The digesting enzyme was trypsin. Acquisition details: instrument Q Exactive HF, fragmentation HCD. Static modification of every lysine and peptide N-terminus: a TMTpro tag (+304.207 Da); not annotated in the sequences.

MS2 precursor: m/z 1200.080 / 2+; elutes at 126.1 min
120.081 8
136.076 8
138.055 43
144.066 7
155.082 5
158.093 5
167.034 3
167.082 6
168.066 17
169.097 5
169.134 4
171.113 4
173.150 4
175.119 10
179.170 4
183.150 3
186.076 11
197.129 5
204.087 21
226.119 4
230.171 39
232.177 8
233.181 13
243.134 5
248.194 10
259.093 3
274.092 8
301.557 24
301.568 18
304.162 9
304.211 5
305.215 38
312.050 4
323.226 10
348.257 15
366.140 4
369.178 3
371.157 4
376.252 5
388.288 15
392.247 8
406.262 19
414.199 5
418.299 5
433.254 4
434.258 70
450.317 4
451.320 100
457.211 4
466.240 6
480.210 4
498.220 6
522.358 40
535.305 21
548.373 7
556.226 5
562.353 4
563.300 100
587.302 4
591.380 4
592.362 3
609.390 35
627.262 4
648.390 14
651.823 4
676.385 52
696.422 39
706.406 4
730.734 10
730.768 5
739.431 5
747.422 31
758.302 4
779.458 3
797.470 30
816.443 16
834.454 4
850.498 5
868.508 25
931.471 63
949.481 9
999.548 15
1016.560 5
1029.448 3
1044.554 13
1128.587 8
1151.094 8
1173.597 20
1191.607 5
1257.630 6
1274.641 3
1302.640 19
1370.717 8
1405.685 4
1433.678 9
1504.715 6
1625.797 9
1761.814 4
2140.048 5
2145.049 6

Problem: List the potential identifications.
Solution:
1. EELAS[Phospho]DLEEMATSSAK - 99%

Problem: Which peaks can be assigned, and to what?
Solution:
243.134 → internal EL
259.093 → internal EE
305.215 → tag ion
406.262 → a1+
434.258 → b1+
451.320 → y1+
522.358 → y2+
535.305 → a2+
563.300 → b2+
591.380 → y3-H2O+
592.362 → y3-NH3+
609.390 → y3+
648.390 → a3+
676.385 → b3+
696.422 → y4+
747.422 → b4+
779.458 → y5-H2O+
797.470 → y5+
816.443 → b5-H3PO4+
850.498 → y6-H2O+
868.508 → y6+
931.471 → b6-H3PO4+
999.548 → y7+
1029.448 → b6+
1044.554 → b7-H3PO4+
1128.587 → y8+
1151.094 → precursor-H3PO4++
1173.597 → b8-H3PO4+
1257.630 → y9+
1302.640 → b9-H3PO4+
1370.717 → y10+
1433.678 → b10-H3PO4+
1504.715 → b11-H3PO4+
1625.797 → y13-H3PO4+

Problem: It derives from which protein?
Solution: Nucleolar protein 56 (Nop56, Q9D6Z1), residues 509 to 524.

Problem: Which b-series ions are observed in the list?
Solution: b1, b2, b3, b4 and b6.

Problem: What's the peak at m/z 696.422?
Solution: The ion observed at m/z 696.422 is y4+. It represents the last 4 residues (SSAK), charge 1+.